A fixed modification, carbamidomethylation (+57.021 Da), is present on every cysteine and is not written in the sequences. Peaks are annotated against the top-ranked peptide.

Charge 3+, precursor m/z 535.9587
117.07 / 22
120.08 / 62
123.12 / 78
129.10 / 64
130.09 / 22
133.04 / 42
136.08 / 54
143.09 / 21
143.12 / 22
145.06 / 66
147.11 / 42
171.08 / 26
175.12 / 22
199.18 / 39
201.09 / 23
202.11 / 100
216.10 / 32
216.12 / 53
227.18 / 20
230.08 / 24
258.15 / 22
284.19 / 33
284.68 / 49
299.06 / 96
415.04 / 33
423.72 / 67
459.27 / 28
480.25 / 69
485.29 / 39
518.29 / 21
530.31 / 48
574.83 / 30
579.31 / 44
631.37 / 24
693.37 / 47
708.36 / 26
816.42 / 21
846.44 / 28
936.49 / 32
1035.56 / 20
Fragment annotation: y1 175.12; y4 459.27; y5 530.31; y6 693.37; y8 936.49; y9 1035.56; y9++ 518.29; y10++ 574.83; y11++ 631.37; b2 145.06; b3 216.10; a2 117.07; imm. Y 136.08
Proposed peptides:
  SGAELLVDKYAGQVR, firm, 99%
PTMs: none | Molecular formula: C70H116N20O23 | Precursor error: +1.3 ppm | Bonds covered: 10 of 14 | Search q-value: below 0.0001

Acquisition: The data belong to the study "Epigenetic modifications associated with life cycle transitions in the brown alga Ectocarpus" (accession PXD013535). Derived from Ectocarpus siliculosus. Sample conditions: strain: Ec32; material: histones from isolated nuclei; extract: acid-extracted histones, SDS-PAGE gel band, protease digest. Digestion protease: trypsin. Recorded with HCD fragmentation (instrument: Q Exactive HF-X).